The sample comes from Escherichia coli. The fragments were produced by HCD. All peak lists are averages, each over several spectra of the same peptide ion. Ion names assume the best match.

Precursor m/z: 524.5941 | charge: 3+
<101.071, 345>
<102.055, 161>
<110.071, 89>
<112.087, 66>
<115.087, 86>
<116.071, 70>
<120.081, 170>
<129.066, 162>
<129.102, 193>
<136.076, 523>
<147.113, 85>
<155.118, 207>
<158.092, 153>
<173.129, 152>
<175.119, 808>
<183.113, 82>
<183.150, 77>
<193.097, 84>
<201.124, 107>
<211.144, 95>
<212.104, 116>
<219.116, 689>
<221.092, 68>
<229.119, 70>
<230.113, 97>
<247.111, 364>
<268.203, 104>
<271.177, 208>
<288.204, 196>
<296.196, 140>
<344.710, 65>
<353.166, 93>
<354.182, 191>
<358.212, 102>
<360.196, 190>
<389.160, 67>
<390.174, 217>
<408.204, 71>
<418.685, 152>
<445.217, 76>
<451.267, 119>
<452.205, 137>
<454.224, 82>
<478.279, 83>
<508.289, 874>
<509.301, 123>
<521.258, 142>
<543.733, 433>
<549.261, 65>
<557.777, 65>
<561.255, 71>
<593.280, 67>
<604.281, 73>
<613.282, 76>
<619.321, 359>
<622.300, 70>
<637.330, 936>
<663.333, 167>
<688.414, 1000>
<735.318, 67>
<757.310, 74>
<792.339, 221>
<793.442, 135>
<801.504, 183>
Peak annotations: 175.12 (y1 +R), 288.20 (y2 +L), 451.27 (y3 +Y), 508.29 (y4 +G), 637.33 (y5 +E), 557.78 (y10++), 622.30 (y11++ +E), 129.07 (b2 +GA), 230.11 (b3 +T), 158.09 (y1-NH3), 271.18 (y2-NH3), 619.32 (y5-H2O), 549.26 (y10-NH3++), 212.10 (b3-H2O), 101.07 (a2), 173.13 (internal-TV-CO), 183.11 (internal-TV-H2O), 193.10 (internal-GY-CO), 201.12 (internal-TV), 221.09 (internal-GY), 229.12 (internal-VE), 102.06 (immonium E), 112.09 (immonium R-NH3), 136.08 (immonium Y)
Proposed peptides: {"GATVELADGVEGYLR + a sodium ion in place of a proton (+21.982 Da) (site open)": 0.99}
Protein match: Small ribosomal subunit protein bS1 (rpsA, P0AG67) | Residues: 465-479